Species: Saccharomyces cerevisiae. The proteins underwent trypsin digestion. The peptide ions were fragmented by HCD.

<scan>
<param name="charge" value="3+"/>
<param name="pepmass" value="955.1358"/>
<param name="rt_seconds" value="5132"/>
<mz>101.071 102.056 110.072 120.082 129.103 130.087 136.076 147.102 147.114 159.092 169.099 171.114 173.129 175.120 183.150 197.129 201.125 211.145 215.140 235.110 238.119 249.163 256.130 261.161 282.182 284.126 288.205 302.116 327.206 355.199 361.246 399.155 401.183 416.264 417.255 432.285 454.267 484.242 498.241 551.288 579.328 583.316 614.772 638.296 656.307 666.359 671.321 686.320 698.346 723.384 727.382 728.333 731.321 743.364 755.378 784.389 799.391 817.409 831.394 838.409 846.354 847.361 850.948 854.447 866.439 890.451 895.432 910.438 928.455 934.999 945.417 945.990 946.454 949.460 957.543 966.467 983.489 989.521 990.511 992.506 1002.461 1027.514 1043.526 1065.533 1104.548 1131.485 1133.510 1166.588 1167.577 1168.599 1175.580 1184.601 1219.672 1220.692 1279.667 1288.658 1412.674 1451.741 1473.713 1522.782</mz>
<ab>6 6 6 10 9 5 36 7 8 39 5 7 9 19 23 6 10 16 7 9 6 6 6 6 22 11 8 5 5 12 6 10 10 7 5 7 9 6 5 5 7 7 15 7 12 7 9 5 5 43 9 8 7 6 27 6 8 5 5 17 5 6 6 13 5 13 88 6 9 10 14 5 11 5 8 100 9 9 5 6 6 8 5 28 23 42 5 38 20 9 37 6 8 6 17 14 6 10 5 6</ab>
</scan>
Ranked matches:
#1 DEGSKDVDVGEPIAYIADVDDDLATIK [firm, 99%]
Formula: C123H195N29O49
Explained intensity: 27%
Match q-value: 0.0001
Source protein: Pyruvate dehydrogenase complex protein X component, mitochondrial (PDX1, P16451)
Order not fixed by the main ion series: D1-V7, D20-L23, T25-I26
Peaks accounted for:
  147.114 y1
  361.246 y3
  432.285 y4
  890.451 y8
  989.521 y9
  1104.548 y10
  1175.580 y11
  1288.658 y12
  1451.741 y13
  1522.782 y14
  731.321 b7
  846.354 b8
  945.417 b9
  1002.461 b10
  1131.485 b11
  614.772 b12(2+)
  671.321 b13(2+)
  1412.674 b14
  129.103 y1-H2O
  130.087 y1-NH3
  949.460 prec-NH3(3+)
  282.182 internal PIA
  284.126 internal GEP
  102.056 imm(E)
  136.076 imm(Y)